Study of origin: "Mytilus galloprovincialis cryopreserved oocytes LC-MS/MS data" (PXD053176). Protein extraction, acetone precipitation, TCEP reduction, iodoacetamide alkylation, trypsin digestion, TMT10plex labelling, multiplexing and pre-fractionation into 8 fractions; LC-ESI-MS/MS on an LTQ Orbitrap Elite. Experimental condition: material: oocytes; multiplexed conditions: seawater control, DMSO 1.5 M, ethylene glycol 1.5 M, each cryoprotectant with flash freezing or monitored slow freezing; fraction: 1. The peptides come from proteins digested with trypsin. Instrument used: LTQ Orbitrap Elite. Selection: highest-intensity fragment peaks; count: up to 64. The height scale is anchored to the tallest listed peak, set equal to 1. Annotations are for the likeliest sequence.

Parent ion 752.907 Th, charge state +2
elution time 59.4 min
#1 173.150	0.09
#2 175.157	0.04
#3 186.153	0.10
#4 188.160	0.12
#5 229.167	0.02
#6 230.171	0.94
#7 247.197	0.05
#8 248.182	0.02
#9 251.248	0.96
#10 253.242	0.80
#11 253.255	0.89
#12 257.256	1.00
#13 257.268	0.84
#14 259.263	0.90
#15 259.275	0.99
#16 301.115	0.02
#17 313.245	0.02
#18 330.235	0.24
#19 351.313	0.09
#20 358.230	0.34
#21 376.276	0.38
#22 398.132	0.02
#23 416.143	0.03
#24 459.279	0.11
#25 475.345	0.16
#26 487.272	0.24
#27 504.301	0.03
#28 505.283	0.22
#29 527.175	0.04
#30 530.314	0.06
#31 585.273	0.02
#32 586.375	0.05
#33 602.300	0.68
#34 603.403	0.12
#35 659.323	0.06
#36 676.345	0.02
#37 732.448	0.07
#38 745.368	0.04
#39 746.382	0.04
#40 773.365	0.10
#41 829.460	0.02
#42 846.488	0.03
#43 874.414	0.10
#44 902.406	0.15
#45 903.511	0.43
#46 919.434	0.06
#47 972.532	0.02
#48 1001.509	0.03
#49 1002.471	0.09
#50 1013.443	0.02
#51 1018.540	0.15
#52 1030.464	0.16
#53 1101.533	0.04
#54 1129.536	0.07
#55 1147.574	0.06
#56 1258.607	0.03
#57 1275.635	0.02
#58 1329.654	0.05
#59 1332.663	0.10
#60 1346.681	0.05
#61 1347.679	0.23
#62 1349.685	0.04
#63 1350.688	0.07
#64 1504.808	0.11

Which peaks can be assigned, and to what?
y1: 376.276
y2: 475.345
y3: 603.403
y4: 732.448
y5: 846.488
y6: 903.511
y7: 1018.540
y8: 1147.574
b1: 358.230
b2: 487.272
b3: 602.300
b4: 659.323
b5: 773.365
b6: 902.406
b7: 1030.464
b8: 1129.536
y3-17: 586.375
y5-17: 829.460
y7-17: 1001.509
b3-17: 585.273
b7-17: 1013.443
a1: 330.235
a2: 459.279
a5: 745.368
a6: 874.414
a7: 1002.471
a8: 1101.533
precursor: 1504.808
internal GNE: 301.115
internal EN[+0.9840]GN: 416.143
tag ion: 230.171

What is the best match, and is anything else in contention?
  [+229.1629]-QEN[+0.9840]GNEQVK[+229.1629] | very strong, 99%